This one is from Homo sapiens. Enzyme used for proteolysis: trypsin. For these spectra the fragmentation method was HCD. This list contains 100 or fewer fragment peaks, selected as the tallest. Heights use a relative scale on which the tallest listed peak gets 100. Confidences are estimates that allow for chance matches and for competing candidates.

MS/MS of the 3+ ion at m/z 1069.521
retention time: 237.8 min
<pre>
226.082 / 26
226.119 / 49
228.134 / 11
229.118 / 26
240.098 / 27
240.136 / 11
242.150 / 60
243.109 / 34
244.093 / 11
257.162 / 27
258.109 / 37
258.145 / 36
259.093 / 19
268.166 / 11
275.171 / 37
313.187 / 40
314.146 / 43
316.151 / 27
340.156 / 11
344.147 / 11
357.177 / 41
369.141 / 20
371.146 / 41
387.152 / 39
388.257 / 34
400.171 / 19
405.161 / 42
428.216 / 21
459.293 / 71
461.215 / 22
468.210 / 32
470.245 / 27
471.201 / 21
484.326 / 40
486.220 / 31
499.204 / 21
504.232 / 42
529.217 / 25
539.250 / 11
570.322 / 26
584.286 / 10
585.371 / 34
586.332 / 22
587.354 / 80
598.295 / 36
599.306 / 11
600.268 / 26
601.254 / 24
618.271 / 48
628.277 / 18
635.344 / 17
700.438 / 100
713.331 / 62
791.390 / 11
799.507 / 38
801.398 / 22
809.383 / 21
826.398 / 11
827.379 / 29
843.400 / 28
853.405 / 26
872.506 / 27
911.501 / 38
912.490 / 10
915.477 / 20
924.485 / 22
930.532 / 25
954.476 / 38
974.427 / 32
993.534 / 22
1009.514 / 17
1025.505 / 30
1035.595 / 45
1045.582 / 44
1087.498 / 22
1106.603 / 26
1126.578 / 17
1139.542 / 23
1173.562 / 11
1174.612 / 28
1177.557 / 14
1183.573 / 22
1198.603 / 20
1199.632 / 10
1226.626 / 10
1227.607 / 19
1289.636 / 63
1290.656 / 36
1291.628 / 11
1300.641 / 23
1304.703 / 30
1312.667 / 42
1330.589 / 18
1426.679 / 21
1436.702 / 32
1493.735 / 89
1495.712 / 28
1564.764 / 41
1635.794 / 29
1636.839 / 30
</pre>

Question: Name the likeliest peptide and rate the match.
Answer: STSEVNPQMLQDLQAAGFDEDMVIQALQK (prob. 0.99)

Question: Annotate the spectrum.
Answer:
226.119,int PQ
229.118,int EV
242.150,int LQ
244.093,int QD
257.162,y2-H2O
258.109,b3-H2O
258.145,y2-NH3
275.171,y2
313.187,int LQA
316.151,int SEV
357.177,int LQD
387.152,b4-H2O
388.257,y3
405.161,b4
428.216,int DLQA
459.293,y4
470.245,int PQML
471.201,int NPQM
486.220,b5-H2O
504.232,b5
570.322,y5-NH3
587.354,y5
600.268,b6-H2O
601.254,b6-NH3
618.271,b6
700.438,y6
713.331,int PQMLQD
799.507,y7
843.400,b8
930.532,y8
974.427,b9
1045.582,y9
1087.498,b10
1173.562,y21-H2O(2+)
1174.612,y10
1289.636,y11
1330.589,b12
1426.679,b13-NH3
1436.702,y12
1493.735,y13
1564.764,y14
1635.794,y15

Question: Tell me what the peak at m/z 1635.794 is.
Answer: For m/z 1635.794, the assignment is y15: the last 15 residues (AAGFDEDMVIQALQK), charge 1+.

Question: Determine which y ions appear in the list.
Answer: y2, y3, y4, y5, y6, y7, y8, y9, y10, y11, y12, y13, y14 and y15.

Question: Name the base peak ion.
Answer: m/z 700.438 is labelled y6, which refers to the last 6 residues (IQALQK), charge 1+.